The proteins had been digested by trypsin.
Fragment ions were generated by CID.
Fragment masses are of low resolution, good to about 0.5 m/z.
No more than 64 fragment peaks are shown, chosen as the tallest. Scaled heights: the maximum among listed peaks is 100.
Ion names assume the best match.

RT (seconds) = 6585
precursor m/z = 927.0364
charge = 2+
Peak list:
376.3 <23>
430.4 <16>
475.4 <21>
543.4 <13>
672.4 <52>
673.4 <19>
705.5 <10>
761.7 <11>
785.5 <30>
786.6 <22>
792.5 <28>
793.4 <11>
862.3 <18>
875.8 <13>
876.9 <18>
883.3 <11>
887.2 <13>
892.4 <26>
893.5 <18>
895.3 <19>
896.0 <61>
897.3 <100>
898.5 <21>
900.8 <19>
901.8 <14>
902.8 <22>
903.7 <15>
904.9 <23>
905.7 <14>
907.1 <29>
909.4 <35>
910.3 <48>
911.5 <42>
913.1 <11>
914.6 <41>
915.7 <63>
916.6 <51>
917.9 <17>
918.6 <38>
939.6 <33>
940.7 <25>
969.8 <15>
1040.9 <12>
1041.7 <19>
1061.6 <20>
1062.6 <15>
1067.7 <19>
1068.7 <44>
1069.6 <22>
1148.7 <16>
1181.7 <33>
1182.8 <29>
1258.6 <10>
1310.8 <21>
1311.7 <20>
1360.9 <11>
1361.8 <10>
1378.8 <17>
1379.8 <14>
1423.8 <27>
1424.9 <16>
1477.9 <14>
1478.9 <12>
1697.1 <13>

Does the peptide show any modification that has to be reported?
Yes. Present: a TMT 6/10/11-plex tag on the N-terminus and a TMT 6/10/11-plex tag on K12.

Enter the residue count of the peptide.
A total of 12 residues.

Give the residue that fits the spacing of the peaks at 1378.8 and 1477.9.
A residue mass of 99.1, that of valine (V), matches the observed gap of 99.1.

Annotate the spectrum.
y1 +K[+229.1629] 376.3 | y2 +V 475.4 | y4 +TE 705.5 | y5 +S 792.5 | y6 +F 939.6 | y7 +E 1068.7 | y8 +I 1181.7 | y9 +E 1310.8 | y10 +I 1423.8 | b2 +[+229.1629]-TV 430.4 | b3 +I 543.4 | b4 +E 672.4 | b5 +I 785.5 | b6 +E 914.6 | b7 +F 1061.6 | b8 +S 1148.7 | b10 +TE 1378.8 | b11 +V 1477.9 | b4 M+1 673.4 | y5 M+1 793.4 | y6 M+1 940.7 | b7 M+1 1062.6 | y7 M+1 1069.6 | y8 M+1 1182.8 | y9 M+1 1311.7 | b10 M+1 1379.8 | y10 M+1 1424.9 | b11 M+1 1478.9

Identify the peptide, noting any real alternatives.
[+229.1629]-TVIEIEFSTEVK[+229.1629] (confidence 99%)

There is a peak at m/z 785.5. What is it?
m/z 785.5: b5, the first 5 residues (TVIEI), charge 1+.

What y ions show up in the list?
y1, y2, y4, y5, y6, y7, y8, y9 and y10.

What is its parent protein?
WD repeat domain phosphoinositide-interacting protein 3 (WDR45B, Q5MNZ6), residues 92 to 103.